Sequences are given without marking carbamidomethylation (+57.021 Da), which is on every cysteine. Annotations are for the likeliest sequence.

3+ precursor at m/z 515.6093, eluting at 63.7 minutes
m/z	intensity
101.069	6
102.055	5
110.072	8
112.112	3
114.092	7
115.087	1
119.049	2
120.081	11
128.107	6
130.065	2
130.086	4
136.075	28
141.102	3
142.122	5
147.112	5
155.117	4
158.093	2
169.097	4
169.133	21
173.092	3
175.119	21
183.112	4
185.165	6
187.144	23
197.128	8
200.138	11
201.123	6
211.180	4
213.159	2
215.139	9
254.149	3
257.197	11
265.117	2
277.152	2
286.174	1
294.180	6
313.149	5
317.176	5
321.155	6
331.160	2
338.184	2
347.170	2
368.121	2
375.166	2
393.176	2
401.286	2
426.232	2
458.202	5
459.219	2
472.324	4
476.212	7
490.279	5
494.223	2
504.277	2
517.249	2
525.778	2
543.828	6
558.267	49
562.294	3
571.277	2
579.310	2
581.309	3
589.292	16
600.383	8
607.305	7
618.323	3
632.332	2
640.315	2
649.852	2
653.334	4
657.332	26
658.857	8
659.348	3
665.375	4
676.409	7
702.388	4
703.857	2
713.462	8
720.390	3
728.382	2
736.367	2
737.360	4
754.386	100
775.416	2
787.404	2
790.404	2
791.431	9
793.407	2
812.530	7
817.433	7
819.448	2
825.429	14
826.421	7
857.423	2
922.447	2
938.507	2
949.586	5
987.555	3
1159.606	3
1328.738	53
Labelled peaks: y1 = 175.12; y2 = 338.18; y4 = 558.27; y5 = 657.33; y6 = 754.39; y7 = 825.43; y8 = 938.51; b2 = 215.14; b3 = 286.17; b6 = 607.31; b7 = 720.39; b8 = 791.43; b10 = 987.56; y1-NH3 = 158.09; y2-NH3 = 321.16; y5-NH3 = 640.32; y6-NH3 = 737.36; b2-H2O = 197.13; b5-H2O = 426.23; b6-H2O = 589.29; b7-H2O = 702.39; a2 = 187.14; a6 = 579.31; AP-CO internal = 141.10; AP internal = 169.10; TA internal = 173.09; PVG internal = 254.15; TY internal = 265.12; YI internal = 277.15; TAGT internal = 331.16; AGTY internal = 393.18; Y immonium = 136.08
Interpretation: ITAGTYIAPVGYYR
Conf.: very strong
Lower-ranked matches: n/a
Mods: none | Chemical formula: C73H109N17O20 | Precursor mass error: +1.7 ppm | Matched intensity: 51% | From protein: GH13165p (Rsph4a, Q9W1D3) | Species: Drosophila melanogaster
Looks chimeric with: NIDDHHVIQAIIR (3+), giving y3 = 401.29; y4 = 472.32; y5 = 600.38; y6 = 713.46; y7 = 812.53

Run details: The sample comes from Drosophila melanogaster. Conditions of this sample: strain: w1118; material: sperm from seminal vesicles; time: 7 days old; medium: cornmeal medium. Digestion protease: trypsin. Acquired on Q Exactive.